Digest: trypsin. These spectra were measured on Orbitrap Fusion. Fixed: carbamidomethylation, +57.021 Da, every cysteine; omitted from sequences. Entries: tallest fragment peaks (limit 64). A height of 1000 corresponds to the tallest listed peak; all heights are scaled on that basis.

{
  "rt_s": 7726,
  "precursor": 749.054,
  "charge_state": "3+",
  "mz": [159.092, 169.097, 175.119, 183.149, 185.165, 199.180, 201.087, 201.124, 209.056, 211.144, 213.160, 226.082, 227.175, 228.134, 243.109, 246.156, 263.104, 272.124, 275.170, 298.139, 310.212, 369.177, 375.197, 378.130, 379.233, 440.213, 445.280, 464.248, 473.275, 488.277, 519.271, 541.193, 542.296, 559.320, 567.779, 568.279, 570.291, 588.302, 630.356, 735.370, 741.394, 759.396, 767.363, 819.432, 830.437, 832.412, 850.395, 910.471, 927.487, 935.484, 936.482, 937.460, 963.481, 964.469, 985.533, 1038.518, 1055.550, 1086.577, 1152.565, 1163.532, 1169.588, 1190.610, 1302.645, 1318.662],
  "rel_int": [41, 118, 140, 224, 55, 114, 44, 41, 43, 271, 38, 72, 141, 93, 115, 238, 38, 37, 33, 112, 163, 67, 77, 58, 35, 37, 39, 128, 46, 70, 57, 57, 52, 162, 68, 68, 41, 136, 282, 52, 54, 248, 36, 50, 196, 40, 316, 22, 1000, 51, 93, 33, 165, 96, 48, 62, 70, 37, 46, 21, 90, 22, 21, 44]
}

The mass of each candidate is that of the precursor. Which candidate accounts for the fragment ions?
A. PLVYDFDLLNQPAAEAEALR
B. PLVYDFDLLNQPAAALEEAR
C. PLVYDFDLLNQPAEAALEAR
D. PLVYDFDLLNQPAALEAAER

Choice C, PLVYDFDLLNQPAEAALEAR. Matching the b and y ions to the spectrum gives 18 for A, 18 for B, 21 for C and 17 for D.

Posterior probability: 0.99
Annotated peaks: 169.097 -> internal-PA, 175.119 -> y1, 183.149 -> a2, 185.165 -> internal-LV-CO, 199.180 -> internal-LL-CO, 201.087 -> internal-AE, 211.144 -> b2, 213.160 -> internal-LV, 227.175 -> internal-LL, 228.134 -> internal-LN, 243.109 -> internal-NQ, 246.156 -> y2, 263.104 -> internal-DF, 272.124 -> internal-AEA, 298.139 -> internal-PAE, 310.212 -> b3, 369.177 -> internal-PAEA, 375.197 -> y3, 378.130 -> internal-DFD, 440.213 -> internal-PAEAA, 445.280 -> a4, 464.248 -> y9^2+, 473.275 -> b4, 488.277 -> y4, 519.271 -> y10-H2O^2+, 541.193 -> internal-YDFD, 542.296 -> y5-NH3, 559.320 -> y5, 570.291 -> b5-H2O, 588.302 -> b5, 630.356 -> y6, 735.370 -> b6, 741.394 -> y7-H2O, 759.396 -> y7, 830.437 -> y8, 850.395 -> b7, 927.487 -> y9, 935.484 -> a8, 963.481 -> b8, 1038.518 -> y10-NH3, 1055.550 -> y10, 1152.565 -> y11-NH3, 1169.588 -> y11, 1190.610 -> b10, 1318.662 -> b11